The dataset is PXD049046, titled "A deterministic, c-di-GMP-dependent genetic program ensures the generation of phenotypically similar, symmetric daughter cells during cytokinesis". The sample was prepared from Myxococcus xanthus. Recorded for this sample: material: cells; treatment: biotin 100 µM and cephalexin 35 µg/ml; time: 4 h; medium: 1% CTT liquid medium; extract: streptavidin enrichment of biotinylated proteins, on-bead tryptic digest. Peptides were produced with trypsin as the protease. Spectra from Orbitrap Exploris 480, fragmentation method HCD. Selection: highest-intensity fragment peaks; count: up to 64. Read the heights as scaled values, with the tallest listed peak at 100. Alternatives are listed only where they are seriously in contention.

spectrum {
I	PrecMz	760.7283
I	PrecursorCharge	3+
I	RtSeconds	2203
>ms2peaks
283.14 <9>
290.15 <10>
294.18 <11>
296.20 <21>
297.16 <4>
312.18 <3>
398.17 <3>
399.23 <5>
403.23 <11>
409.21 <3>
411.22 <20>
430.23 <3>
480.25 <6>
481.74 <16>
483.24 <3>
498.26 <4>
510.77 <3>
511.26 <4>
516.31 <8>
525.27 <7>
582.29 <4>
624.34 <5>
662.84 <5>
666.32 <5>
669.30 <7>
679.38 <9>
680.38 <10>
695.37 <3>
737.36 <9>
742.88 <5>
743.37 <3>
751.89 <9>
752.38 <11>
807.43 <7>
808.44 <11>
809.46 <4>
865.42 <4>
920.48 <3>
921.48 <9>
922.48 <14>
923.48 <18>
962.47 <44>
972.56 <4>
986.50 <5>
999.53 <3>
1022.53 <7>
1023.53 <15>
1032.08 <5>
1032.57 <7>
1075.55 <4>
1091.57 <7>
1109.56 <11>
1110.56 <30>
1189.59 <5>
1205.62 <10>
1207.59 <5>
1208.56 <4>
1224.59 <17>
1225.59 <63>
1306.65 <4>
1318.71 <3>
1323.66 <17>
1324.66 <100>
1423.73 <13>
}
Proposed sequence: LGIDPQLADPANLPQAWADFK
Probability correct: 0.99
Modifications: none; Elemental formula: C105H158N26O31; Error: +1.9 ppm; Matched intensity: 25%; Bond coverage: 11 of 20; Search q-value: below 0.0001
Annotated peaks: y(2) = 294.18, y(3) = 409.21, y(4) = 480.25, y(5) = 666.32, y(6) = 737.36, y(7) = 865.42, y(8) = 962.47, y(8)^2 = 481.74, b(6) = 624.34, b(9) = 923.48, b(11) = 1091.57, b(12) = 1205.62, b(13) = 1318.71, int(PAN) = 283.14, int(PQA) = 297.16, int(DPAN) = 398.17, int(PQAW) = 483.24, int(PQLAD) = 525.27, int(PQAWAD) = 669.30